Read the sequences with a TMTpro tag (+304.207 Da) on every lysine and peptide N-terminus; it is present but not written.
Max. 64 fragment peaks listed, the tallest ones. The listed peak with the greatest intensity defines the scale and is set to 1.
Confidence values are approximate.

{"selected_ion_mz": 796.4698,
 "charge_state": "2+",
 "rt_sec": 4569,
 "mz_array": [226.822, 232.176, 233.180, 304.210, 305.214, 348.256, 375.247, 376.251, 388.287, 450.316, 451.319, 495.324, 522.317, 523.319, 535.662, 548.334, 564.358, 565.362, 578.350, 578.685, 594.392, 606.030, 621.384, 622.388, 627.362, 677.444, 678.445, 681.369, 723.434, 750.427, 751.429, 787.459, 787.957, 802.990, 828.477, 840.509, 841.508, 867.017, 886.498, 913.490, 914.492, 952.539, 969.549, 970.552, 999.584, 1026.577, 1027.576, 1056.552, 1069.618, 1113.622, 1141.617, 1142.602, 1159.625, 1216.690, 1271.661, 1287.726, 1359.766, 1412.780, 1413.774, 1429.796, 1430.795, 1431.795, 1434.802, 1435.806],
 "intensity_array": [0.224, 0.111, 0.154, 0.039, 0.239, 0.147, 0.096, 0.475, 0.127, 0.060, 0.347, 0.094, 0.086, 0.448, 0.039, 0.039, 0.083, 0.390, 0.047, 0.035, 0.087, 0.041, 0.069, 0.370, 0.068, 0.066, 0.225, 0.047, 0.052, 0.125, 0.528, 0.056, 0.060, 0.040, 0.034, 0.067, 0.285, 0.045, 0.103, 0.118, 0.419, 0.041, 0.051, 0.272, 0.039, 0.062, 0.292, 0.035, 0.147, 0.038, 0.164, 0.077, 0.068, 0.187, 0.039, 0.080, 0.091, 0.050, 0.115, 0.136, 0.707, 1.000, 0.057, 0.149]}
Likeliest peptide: AFVEYLNK, 99%
Monoisotopic mass: 1590.9267 Da
Explained intensity: 55%
Bonds covered: 7 of 7
Measured neutral mass: 1590.925 Da
Order taken from the database: none
Fragment assignments: y1 at 451.32 | y2 at 565.36 | y3 at 678.45 | y4 at 841.51 | y5 at 970.55 | y6 at 1069.62 | y7 at 1216.69 | b1 at 376.25 | b2 at 523.32 | b3 at 622.39 | b4 at 751.43 | b5 at 914.49 | b6 at 1027.58 | b7 at 1141.62 | y2-NH3 at 548.33 | y5-H2O at 952.54 | a1 at 348.26 | a2 at 495.32 | a3 at 594.39 | a4 at 723.43 | a5 at 886.50 | a6 at 999.58 | a7 at 1113.62 | parent-H2O(2+) at 787.46 | parent-NH3(2+) at 787.96 | intact tag at 305.21

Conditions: Enzyme used for proteolysis: trypsin. Spectra from Orbitrap Fusion Lumos.